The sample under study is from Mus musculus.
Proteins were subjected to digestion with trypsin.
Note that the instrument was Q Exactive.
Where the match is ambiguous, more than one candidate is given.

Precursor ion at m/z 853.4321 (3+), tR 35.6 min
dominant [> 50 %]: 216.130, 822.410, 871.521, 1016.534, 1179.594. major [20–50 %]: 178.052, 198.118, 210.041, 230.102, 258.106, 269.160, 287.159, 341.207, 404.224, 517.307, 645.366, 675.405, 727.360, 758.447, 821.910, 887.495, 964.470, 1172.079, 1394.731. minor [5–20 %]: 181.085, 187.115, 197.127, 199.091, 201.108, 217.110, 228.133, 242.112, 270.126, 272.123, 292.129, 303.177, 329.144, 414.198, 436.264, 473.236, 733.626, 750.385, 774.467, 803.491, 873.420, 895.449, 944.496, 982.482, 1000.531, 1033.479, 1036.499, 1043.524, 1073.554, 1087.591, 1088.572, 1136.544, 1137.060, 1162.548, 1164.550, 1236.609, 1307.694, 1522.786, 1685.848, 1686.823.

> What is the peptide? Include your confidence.
SKAE(cam)AESLYQSKYEELQITAGR
Probability: 90%

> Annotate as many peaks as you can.
216.130 [b2]; 258.106 [internal AE(cam)]; 269.160 [b3-H2O]; 292.129 [internal YQ]; 303.177 [y3]; 329.144 [internal AE(cam)A]; 404.224 [y4]; 473.236 [b4]; 517.307 [y5]; 645.366 [y6]; 758.447 [y7]; 873.420 [b8]; 887.495 [y8]; 1016.534 [y9]; 1036.499 [b9]; 1043.524 [y18++]; 1136.544 [y19++]; 1164.550 [b10]; 1172.079 [y20++]; 1179.594 [y10]; 1307.694 [y11]; 1394.731 [y12]; 1522.786 [y13]; 1685.848 [y14]